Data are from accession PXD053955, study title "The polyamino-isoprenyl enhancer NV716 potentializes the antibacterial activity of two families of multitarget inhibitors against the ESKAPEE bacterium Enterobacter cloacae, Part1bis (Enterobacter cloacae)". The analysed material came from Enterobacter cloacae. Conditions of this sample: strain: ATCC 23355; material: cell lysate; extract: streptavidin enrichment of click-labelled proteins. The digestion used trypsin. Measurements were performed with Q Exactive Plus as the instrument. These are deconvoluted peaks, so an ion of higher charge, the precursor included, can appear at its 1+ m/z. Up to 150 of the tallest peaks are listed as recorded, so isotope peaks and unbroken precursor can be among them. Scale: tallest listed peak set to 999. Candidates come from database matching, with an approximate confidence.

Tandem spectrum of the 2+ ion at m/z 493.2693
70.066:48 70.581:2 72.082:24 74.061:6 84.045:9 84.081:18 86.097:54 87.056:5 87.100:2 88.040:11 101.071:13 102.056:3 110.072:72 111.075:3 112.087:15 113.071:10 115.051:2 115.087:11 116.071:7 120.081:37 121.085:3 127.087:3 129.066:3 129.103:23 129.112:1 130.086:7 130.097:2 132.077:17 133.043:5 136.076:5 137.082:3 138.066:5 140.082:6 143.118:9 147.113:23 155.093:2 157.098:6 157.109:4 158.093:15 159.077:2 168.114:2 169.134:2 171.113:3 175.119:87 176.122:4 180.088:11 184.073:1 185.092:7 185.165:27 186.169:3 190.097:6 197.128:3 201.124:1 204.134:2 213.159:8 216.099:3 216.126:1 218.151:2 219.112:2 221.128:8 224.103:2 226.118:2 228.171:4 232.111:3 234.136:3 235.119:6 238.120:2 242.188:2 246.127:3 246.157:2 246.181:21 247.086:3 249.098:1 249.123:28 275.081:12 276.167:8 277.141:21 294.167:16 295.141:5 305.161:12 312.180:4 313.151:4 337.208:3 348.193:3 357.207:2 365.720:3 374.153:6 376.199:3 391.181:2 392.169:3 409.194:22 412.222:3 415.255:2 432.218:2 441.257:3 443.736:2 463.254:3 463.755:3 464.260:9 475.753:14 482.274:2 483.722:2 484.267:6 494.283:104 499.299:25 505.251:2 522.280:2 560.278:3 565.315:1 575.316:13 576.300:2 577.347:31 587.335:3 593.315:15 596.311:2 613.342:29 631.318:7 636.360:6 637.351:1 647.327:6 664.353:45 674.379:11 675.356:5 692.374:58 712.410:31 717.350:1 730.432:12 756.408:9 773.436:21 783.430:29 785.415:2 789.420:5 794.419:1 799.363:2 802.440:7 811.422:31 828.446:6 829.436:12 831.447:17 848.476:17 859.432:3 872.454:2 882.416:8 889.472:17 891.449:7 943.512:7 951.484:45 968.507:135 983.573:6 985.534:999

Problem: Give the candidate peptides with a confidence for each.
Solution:
#1 HRDIAAFR	0.99

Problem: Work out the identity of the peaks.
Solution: 86.10 = imm. L/I | 87.10 = imm. L/I M+1 | 88.04 = imm. D | 110.07 = imm. H | 111.08 = imm. H M+1 | 112.09 = imm. R-NH3 | 120.08 = imm. F | 121.09 = imm. F M+1 | 129.11 = imm. R | 157.11 = y1-H2O | 158.09 = y1-NH3 | 175.12 = y1 | 176.12 = y1 M+1 | 277.14 = b2-NH3 | 294.17 = b2 | 305.16 = y2-NH3 | 376.20 = y3-NH3 | 391.18 = b3-H2O | 392.17 = b3-NH3 | 409.19 = b3 | 464.26 = y4 | 484.27 = parent-H2O²⁺ | 494.28 = a4 | 505.25 = b4-NH3 | 522.28 = b4 | 577.35 = y5 | 593.32 = b5 | 636.36 = a6 | 647.33 = b6-NH3 | 664.35 = b6 | 692.37 = y6 | 783.43 = a7 | 811.42 = b7 | 831.45 = y7-NH3 | 848.48 = y7 | 985.53 = parent